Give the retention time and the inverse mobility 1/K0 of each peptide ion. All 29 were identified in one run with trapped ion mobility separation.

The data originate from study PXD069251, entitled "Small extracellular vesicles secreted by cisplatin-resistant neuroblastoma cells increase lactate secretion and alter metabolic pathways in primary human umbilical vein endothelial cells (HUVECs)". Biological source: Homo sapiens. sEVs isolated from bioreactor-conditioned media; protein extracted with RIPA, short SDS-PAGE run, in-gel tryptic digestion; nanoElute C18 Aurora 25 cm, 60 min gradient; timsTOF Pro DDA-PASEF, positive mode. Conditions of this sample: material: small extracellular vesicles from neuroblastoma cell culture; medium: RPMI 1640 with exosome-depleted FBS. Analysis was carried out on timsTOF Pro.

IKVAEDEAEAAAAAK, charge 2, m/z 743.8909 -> 1/K0 1.045, RT 17.6 min
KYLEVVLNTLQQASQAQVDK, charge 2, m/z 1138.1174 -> 1/K0 1.254, RT 44.2 min
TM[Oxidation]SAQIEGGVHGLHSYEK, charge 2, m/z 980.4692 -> 1/K0 1.208, RT 16.1 min
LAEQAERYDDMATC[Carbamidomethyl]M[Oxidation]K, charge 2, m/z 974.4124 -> 1/K0 1.137, RT 18.5 min
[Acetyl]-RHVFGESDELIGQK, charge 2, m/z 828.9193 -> 1/K0 1.089, RT 24.8 min
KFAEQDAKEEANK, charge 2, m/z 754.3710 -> 1/K0 0.996, RT 9.1 min
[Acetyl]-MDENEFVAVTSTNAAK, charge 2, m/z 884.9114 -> 1/K0 1.083, RT 24.5 min
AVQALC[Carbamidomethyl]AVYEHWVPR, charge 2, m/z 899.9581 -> 1/K0 1.161, RT 39.6 min
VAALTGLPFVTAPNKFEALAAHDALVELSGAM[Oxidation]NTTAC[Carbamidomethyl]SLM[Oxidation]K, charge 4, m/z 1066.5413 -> 1/K0 1.264, RT 56.2 min
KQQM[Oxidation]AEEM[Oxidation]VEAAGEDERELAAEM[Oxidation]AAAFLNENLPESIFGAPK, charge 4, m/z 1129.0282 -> 1/K0 1.242, RT 53.4 min
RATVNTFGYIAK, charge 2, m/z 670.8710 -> 1/K0 0.972, RT 21.0 min
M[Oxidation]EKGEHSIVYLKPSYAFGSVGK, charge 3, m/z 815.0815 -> 1/K0 1.046, RT 27.5 min
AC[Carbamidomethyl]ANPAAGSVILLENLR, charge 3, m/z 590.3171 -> 1/K0 0.936, RT 45.2 min
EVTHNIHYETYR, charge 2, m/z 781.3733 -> 1/K0 1.030, RT 12.8 min
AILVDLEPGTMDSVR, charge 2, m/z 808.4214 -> 1/K0 1.069, RT 41.0 min
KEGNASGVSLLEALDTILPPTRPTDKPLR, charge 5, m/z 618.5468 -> 1/K0 0.913, RT 48.9 min
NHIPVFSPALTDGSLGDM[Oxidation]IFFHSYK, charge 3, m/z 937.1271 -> 1/K0 1.196, RT 47.0 min
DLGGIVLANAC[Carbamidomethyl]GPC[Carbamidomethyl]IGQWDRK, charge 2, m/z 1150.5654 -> 1/K0 1.316, RT 42.1 min
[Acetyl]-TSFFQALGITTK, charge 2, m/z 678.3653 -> 1/K0 0.976, RT 50.7 min
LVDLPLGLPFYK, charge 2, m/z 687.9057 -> 1/K0 0.982, RT 53.6 min
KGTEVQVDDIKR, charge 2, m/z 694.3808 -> 1/K0 0.962, RT 11.2 min
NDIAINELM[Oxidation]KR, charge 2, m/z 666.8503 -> 1/K0 0.982, RT 20.1 min
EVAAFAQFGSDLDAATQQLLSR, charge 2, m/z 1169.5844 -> 1/K0 1.252, RT 58.8 min
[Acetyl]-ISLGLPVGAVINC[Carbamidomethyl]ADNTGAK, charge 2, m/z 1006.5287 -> 1/K0 1.161, RT 51.2 min
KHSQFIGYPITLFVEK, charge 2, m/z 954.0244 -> 1/K0 1.143, RT 40.6 min
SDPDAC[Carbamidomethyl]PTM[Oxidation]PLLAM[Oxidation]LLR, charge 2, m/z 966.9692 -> 1/K0 1.138, RT 49.4 min
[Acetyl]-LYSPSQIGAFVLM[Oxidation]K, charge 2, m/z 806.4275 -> 1/K0 1.017, RT 52.4 min
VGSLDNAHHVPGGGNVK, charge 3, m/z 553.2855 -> 1/K0 0.825, RT 11.5 min
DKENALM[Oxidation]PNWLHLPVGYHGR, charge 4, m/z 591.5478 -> 1/K0 0.845, RT 35.3 min